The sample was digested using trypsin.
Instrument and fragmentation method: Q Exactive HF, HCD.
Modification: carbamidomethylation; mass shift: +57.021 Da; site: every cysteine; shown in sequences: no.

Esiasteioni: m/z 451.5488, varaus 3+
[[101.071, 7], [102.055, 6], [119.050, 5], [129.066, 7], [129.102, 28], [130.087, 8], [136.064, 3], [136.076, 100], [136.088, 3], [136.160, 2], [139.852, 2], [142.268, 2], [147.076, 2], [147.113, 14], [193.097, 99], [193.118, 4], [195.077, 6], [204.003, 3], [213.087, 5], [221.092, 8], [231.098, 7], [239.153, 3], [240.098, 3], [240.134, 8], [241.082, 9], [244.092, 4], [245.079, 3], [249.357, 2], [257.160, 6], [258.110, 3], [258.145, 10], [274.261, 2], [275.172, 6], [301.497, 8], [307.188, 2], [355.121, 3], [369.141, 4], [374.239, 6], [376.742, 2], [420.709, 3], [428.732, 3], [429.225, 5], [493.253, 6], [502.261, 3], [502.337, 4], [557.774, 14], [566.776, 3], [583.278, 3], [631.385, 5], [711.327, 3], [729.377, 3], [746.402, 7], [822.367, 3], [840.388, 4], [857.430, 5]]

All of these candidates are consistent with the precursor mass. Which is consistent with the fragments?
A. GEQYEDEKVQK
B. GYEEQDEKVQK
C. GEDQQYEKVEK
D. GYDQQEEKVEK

GYEEQDEKVQK, choice B. Matched b and y ions stand at 6 for A, 9 for B, 1 for C and 3 for D.

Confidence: confident
Fragment assignments:
* 101.071 = imm Q
* 102.055 = imm E
* 129.102 = y1-18
* 130.087 = y1-17
* 136.076 = imm Y
* 147.113 = y1
* 193.097 = a2
* 221.092 = b2
* 240.098 = int(EQ-18)
* 244.092 = int(QD)
* 245.079 = int(DE)
* 257.160 = y2-18
* 258.110 = int(EQ)
* 258.145 = y2-17
* 275.172 = y2
* 307.188 = y5-18(2+)
* 374.239 = y3
* 428.732 = y7-18(2+)
* 429.225 = y7-17(2+)
* 493.253 = y8-18(2+)
* 502.261 = y8(2+)
* 502.337 = y4
* 557.774 = y9-18(2+)
* 566.776 = y9(2+)
* 631.385 = y5
* 729.377 = y6-17
* 746.402 = y6
* 857.430 = y7-17